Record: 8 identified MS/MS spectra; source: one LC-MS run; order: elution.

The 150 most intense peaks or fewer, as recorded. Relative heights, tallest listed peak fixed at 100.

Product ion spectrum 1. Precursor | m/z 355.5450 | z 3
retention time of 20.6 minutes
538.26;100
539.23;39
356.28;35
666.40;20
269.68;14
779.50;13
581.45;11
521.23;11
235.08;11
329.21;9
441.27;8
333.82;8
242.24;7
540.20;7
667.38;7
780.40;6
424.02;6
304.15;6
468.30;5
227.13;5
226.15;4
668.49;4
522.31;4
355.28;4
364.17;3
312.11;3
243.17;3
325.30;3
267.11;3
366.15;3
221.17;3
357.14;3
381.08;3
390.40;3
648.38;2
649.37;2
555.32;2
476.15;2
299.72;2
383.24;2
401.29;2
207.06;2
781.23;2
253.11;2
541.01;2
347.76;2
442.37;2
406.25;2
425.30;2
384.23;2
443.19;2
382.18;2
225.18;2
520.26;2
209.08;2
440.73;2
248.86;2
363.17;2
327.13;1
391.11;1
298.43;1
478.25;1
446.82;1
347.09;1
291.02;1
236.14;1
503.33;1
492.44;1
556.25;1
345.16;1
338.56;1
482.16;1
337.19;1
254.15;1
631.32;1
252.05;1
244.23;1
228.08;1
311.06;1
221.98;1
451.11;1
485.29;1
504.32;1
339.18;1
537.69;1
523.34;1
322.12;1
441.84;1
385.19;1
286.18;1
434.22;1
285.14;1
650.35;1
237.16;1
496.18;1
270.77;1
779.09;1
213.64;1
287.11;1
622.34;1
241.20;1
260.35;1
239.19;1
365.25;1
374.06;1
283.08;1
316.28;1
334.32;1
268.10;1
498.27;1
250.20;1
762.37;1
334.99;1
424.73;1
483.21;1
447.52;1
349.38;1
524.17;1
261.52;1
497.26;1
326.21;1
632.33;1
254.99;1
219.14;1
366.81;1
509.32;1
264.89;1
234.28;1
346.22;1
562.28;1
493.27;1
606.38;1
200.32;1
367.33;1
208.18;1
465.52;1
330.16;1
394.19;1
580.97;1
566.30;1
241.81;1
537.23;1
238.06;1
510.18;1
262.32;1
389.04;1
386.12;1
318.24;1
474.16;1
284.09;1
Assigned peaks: y_4 538.26; y_4^2 269.68; y_5 666.40; y_5^2 333.82; b_2 227.13; y_4-17 521.23; y_4-17 iso1 522.31; y_4 iso1 539.23; y_5 iso1 667.38
Likeliest peptide: IIGDQIHLR (prob. 0.99)
Monoisotopic mass: 1063.6138 Da; Intensity explained: 42%

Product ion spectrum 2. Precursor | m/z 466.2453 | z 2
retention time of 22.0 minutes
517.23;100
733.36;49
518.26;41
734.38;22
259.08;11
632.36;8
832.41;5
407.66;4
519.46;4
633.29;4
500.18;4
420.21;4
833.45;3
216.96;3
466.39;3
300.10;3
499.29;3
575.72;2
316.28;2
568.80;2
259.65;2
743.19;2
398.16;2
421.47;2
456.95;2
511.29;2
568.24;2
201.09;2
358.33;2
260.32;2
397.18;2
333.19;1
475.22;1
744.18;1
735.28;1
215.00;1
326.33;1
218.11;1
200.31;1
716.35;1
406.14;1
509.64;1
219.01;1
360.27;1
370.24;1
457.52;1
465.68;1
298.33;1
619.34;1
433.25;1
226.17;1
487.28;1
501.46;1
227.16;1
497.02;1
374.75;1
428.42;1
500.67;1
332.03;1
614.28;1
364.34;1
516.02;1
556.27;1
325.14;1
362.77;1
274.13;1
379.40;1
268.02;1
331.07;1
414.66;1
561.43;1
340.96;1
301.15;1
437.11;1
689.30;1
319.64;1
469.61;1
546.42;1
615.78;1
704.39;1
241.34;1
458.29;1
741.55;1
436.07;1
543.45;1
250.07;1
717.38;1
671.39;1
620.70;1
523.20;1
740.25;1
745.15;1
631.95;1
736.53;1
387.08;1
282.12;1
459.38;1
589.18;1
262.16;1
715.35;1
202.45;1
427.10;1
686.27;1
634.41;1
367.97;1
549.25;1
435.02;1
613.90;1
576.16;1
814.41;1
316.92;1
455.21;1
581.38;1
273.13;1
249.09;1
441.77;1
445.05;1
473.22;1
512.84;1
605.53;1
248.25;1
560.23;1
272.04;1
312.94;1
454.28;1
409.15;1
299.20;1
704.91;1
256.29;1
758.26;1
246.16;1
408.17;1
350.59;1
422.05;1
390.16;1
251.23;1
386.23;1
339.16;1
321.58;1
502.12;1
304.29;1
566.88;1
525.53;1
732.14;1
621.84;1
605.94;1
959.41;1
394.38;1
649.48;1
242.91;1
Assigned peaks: y_4 420.21; y_5 517.23; y_5^2 259.08; y_6 632.36; y_7 733.36; y_8 832.41; b_3 300.10; y_5-18 499.29; y_5-17 500.18; y_8-18^2 407.66; y_5 iso1 518.26; y_6 iso1 633.29; y_7 iso1 734.38
Likeliest peptide: VVTDPSTGR (prob. 0.99)
Monoisotopic mass: 930.4771 Da; Intensity explained: 68%

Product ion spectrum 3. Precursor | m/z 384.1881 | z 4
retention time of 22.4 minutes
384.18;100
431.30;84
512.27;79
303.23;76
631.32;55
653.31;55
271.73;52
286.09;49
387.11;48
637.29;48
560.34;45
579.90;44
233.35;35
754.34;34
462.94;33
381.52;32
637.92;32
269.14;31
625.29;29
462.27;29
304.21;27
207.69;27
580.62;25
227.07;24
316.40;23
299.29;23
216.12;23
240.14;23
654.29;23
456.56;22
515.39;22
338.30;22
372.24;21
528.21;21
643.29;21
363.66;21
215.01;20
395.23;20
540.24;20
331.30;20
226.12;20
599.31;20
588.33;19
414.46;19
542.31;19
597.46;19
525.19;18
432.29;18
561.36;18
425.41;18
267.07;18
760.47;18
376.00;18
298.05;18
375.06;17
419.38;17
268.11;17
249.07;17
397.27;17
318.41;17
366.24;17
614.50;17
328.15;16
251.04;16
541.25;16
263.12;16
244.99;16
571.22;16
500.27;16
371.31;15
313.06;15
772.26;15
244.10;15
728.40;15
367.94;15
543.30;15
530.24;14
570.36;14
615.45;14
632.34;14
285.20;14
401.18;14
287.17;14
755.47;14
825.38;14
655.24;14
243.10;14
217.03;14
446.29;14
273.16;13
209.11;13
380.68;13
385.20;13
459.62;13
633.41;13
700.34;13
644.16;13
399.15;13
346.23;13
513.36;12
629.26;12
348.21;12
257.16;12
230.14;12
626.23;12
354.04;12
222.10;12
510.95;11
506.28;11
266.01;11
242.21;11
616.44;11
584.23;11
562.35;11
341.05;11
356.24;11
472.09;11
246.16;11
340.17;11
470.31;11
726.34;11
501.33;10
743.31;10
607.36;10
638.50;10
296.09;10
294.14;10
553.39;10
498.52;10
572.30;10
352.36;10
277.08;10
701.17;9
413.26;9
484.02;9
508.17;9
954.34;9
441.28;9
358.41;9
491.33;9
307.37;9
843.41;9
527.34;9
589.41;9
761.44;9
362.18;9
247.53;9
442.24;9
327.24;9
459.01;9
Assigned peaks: y_2 303.23; y_3 431.30; y_4 560.34; y_5 631.32; y_6 760.47; y_9^2 579.90; y_9^3 387.11; y_10^2 637.29; y_3 iso1 432.29; y_4 iso1 561.36; y_5 iso1 632.34; y_6 iso1 761.44
Likeliest peptide: MEDERIEAEKQR (prob. 0.99)
Monoisotopic mass: 1532.7253 Da; Intensity explained: 17%

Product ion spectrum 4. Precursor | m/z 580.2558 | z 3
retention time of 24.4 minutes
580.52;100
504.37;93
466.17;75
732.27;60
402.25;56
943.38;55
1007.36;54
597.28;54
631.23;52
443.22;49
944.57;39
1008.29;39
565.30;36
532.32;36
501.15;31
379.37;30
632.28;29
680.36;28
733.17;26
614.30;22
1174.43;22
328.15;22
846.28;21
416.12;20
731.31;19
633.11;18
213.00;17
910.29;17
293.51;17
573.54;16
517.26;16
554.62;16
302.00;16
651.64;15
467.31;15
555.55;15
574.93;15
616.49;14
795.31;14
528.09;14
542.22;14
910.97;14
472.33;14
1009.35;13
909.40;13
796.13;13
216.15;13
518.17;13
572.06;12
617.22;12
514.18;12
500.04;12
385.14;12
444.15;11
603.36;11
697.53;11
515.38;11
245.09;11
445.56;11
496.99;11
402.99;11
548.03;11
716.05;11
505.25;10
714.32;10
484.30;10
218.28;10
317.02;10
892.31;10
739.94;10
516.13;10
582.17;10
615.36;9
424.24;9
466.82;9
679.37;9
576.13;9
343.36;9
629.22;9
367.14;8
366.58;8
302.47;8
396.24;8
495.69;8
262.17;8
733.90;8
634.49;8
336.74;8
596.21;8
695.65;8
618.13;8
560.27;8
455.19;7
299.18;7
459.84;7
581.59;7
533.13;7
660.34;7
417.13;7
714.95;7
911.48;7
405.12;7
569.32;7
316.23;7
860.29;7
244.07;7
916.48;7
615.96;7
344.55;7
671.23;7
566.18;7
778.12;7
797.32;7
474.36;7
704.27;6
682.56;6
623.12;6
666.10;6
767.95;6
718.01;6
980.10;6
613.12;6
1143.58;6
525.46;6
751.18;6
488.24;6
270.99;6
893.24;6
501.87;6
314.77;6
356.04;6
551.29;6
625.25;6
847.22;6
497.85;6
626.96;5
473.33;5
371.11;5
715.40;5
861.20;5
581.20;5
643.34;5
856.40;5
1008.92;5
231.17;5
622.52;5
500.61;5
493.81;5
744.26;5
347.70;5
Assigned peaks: y_3 379.37; y_4 466.17; y_5 565.30; y_6 680.36; y_7 795.31; y_8 910.29; y_9 1007.36; y_9^2 504.37; b_2 216.15; b_5 532.32; b_6 631.23; b_7 732.27; b_11 1174.43; b_5-18 514.18; b_6-17 614.30; b_7-18 714.32; b_5 iso1 533.13; y_5 iso1 566.18; b_6-17 iso1 615.36; b_6 iso1 632.28; b_7 iso1 733.17; y_9 iso1 1008.29
Likeliest peptide: SKDSNVTPDDDVSGM[Oxidation]R (prob. 0.99)
Monoisotopic mass: 1737.7476 Da; Intensity explained: 31%

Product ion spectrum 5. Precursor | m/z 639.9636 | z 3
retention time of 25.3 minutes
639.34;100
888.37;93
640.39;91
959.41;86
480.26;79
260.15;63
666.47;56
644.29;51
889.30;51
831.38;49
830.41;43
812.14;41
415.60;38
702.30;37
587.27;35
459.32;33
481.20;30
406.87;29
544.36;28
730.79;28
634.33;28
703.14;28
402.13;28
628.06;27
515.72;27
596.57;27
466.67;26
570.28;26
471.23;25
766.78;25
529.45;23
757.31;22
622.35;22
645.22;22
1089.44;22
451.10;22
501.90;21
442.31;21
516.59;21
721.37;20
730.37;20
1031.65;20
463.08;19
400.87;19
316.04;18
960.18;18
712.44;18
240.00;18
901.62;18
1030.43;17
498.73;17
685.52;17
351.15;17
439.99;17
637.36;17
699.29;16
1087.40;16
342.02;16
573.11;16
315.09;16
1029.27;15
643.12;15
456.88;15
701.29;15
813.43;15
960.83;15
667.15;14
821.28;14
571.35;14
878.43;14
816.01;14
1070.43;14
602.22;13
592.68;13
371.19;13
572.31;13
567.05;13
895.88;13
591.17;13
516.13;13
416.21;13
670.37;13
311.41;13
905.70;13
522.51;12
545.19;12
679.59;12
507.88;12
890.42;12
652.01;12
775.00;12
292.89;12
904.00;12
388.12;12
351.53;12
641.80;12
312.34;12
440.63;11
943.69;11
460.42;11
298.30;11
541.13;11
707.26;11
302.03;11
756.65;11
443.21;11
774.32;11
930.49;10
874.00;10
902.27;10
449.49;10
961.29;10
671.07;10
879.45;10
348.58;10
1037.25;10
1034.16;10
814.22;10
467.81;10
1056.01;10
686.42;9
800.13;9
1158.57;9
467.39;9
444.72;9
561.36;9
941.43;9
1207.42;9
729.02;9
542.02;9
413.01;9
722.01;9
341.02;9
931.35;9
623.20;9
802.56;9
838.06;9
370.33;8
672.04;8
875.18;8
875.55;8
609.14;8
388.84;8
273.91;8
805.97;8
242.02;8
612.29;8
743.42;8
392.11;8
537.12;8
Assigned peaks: y_3 416.21; y_6 699.29; y_14^2 874.00; b_5 602.22; b_6 701.29; b_14^2 816.01; y_8^2 or b_8^2 480.26; y_7 or b_7 830.41; y_8 or b_8 959.41
Likeliest peptide: NGWFPVEEEMDPAQIR (prob. 0.99)
Monoisotopic mass: 1916.8727 Da; Intensity explained: 10%

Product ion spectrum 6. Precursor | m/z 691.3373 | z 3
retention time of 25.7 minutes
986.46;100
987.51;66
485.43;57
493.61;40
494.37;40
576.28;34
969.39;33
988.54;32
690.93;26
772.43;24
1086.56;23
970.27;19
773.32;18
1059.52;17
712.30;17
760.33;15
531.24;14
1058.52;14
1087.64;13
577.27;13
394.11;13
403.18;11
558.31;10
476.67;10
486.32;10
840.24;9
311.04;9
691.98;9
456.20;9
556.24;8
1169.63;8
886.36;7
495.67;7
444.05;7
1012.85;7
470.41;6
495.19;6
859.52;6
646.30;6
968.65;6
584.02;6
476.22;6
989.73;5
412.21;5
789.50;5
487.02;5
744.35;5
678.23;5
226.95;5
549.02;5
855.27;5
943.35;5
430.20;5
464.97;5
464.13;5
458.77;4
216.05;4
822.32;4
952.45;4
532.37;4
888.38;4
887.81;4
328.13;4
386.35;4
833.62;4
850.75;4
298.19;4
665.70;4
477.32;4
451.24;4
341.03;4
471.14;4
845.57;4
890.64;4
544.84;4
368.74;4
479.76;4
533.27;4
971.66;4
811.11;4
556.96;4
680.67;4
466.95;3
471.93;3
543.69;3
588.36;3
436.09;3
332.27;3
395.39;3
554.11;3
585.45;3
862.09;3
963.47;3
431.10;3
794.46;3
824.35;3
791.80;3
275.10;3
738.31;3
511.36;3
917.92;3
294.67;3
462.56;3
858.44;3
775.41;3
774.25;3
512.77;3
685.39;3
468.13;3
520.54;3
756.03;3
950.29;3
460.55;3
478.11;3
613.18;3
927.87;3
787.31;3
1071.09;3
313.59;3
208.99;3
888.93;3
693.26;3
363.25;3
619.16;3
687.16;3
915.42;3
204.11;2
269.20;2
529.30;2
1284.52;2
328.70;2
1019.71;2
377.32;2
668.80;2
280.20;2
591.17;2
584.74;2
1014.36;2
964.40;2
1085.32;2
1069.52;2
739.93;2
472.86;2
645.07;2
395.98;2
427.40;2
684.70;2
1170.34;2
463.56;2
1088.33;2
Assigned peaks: y_2 275.10; y_3 403.18; y_5 531.24; y_6 646.30; y_7 760.33; y_9 986.46; b_6 576.28; b_8 772.43; b_11 1086.56; y_4-18 456.20; b_6-18 558.31; b_10-18^2 485.43; a_11 1058.52; y_9-17 or b_10-18 969.39; y_5 iso1 532.37; b_6 iso1 577.27; b_11 iso1 1087.64
Likeliest peptide: RSGSSTPVNTVPENDGAKQQ (prob. 0.99)
Monoisotopic mass: 2070.9930 Da; Intensity explained: 34%

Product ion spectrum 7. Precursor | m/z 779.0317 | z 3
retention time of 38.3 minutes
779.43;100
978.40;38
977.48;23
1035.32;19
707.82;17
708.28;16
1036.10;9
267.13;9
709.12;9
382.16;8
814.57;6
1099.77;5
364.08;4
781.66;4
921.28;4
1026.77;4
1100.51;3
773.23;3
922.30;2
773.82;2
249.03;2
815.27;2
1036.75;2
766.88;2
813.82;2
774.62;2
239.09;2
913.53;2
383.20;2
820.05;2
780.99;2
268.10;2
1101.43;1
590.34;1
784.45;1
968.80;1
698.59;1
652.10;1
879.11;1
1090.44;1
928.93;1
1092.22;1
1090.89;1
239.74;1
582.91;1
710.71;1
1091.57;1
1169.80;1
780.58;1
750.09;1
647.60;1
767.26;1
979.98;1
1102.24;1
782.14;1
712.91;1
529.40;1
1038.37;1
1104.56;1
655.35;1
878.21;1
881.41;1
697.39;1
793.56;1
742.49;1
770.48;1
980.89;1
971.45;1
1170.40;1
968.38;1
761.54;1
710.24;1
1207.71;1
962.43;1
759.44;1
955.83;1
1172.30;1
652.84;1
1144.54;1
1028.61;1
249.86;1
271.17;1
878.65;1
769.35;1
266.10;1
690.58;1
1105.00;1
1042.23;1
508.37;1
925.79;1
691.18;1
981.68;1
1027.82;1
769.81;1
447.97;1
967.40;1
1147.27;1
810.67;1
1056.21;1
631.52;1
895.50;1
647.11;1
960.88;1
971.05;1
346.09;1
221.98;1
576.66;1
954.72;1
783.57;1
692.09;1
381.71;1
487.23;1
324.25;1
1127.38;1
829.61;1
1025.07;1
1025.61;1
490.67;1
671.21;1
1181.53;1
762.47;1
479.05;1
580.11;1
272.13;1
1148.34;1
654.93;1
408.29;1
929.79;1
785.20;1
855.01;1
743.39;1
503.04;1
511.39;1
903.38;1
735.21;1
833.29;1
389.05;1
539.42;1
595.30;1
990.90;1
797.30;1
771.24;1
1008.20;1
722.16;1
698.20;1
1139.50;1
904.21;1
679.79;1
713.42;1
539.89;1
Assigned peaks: y_5 529.40; y_8 784.45; y_9 913.53; y_13^2 707.82; y_15^2 813.82; y_17^2 928.93; y_18^2 977.48; y_19^2 1035.32; y_20^2 1099.77; b_2 267.13; b_3 382.16; b_8 921.28; b_10^2 582.91; b_14^2 820.05; y_19-17^2 1026.77; b_2-18 249.03; b_3-18 364.08; a_2 239.09; b_3 iso1 383.20; b_8 iso1 922.30
Likeliest peptide: HEDPTEPDSREEESPALGAIR (prob. 0.99)
Monoisotopic mass: 2334.0724 Da; Intensity explained: 29%

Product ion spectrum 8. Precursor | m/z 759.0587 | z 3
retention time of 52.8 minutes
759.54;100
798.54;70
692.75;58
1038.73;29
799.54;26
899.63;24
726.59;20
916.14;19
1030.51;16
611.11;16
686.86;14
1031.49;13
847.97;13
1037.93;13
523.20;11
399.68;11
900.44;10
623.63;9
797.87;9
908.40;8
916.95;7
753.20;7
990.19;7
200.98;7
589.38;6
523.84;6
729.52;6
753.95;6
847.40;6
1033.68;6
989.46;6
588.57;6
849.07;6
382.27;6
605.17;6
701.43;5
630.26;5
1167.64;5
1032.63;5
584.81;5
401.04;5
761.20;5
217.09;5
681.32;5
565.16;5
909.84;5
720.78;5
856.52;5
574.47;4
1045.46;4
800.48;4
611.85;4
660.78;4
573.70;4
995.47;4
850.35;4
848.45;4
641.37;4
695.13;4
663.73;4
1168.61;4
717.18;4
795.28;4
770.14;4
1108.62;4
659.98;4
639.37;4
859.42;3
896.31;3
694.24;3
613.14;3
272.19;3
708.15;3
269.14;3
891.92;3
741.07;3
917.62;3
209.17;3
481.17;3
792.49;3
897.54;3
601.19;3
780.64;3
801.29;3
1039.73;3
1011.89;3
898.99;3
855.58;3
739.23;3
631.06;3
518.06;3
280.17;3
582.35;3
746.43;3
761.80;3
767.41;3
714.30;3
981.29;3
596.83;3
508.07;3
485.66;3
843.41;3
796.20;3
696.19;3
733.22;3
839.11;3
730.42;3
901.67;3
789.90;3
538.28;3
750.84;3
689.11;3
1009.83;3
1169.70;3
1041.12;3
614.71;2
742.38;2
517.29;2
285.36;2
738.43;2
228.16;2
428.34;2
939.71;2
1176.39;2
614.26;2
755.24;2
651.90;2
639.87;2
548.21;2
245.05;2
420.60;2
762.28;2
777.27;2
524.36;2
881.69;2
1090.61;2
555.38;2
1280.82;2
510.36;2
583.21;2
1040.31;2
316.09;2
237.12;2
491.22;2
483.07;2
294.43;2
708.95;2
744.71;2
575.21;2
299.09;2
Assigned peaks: y_2 272.19; y_6 701.43; y_7 798.54; y_7^2 399.68; y_8 899.63; y_9 1030.51; y_10 1167.64; y_14^2 797.87; y_15^2 847.40; y_16^2 916.14; y_16^3 611.11; y_17^2 989.46; y_18^2 1037.93; y_18^3 692.75; b_5 582.35; b_6 681.32; b_7 738.43; b_9 995.47; b_10 1108.62; b_11^2 623.63; parent-18^3 753.20; y_7 iso1 799.54; y_8 iso1 900.44; y_9 iso1 1031.49; y_10 iso1 1168.61
Likeliest peptide: VTPFHVGQEIHMTPSITQPR (prob. 0.99)
Monoisotopic mass: 2274.1579 Da; Intensity explained: 37%

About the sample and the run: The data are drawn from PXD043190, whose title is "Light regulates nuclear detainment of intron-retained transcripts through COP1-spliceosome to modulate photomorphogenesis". Sample organism: Arabidopsis thaliana. Sample details: genotype: DCS5 overexpression (YFP tag); treatment: immunoprecipitation bait DCS5 (YFP tag). The peptides come from proteins digested with trypsin. Setup: Orbitrap Fusion, HCD. Fragment masses are of low resolution, good to about 0.5 m/z.